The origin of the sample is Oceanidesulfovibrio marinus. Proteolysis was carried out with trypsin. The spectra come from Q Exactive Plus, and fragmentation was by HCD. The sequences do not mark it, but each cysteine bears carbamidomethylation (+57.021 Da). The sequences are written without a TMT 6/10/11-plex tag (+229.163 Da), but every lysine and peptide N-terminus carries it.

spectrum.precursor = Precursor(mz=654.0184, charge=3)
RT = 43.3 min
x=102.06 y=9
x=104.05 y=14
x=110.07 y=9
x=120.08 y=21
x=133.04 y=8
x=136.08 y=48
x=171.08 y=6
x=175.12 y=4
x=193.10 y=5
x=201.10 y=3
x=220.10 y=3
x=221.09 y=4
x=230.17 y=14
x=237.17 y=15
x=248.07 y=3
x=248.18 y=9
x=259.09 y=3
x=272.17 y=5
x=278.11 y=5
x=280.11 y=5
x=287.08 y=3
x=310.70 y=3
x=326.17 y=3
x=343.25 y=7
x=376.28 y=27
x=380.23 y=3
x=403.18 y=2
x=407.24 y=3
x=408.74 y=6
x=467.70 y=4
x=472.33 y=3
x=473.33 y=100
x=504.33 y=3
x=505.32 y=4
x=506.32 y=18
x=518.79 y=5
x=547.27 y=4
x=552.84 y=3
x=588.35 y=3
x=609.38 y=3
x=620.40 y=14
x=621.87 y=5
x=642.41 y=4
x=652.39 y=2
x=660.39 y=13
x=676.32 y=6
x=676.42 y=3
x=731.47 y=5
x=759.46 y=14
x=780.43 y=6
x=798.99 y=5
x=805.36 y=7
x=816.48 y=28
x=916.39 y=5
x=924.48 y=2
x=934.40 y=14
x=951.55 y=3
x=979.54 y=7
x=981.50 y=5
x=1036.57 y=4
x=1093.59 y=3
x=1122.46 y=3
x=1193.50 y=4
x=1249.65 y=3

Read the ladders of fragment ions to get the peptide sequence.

The neutral mass of the precursor (m/z 654.0184, 3+) is 1959.033 Da.

y series (read from the C-terminus; start 19.018, water plus a proton):
y1 376.28: +357.26 = K(+229.16)
y2 473.33: +97.05 = P
y3 620.40: +147.07 = F
y4 780.43: +160.03 = C(+57.02)
y6 924.48: +144.05 = a gap (could be G + S, in either order)
y7 981.50: +57.02 = G
Going from the last y ion to the whole peptide (MH+): 978.54 = an unassigned stretch

b ladder as read from the N-terminus, with a proton (1.007) as the base:
b1 343.25: +342.24 = L/I with the terminal +229.16
b2 506.32: +163.07 = Y
b4 660.39: +154.07 = a gap (could be G + P, in either order)
b5 759.46: +99.07 = V
b6 816.48: +57.02 = G
b7 979.54: +163.06 = Y
b8 1036.57: +57.03 = G
b9 1093.59: +57.02 = G

From b 1093.59, y 780.43 and the neutral mass: 87.03 = S

The steps fix LY[154.07]VGYGGSCFPK, where a mass stands for residues that they leave open. Read L as L or I.

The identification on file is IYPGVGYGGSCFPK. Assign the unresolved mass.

154.07 Da is PG, whose residues add up to 154.074.
Its calculated mass is 1959.033 Da, and the precursor gives 1959.033.

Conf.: 99%
Ions assigned: 473.33 y2, 136.08 Imm-Y, 816.48 b6, 376.28 y1, 120.08 Imm-F, 506.32 b2, 237.17 y2^2+, 230.17 cleaved tag, 620.40 y3, 759.46 b5, 660.39 b4, 133.04 Imm-C(cam), 343.25 b1, 979.54 b7, 780.43 y4, 278.11 internal GYG, 193.10 internal GY-28, 731.47 a5, 981.50 y7, 1036.57 b8, 221.09 internal GY, 310.70 y3^2+, 951.55 a7, 1093.59 b9, 248.07 internal SC, 924.48 y6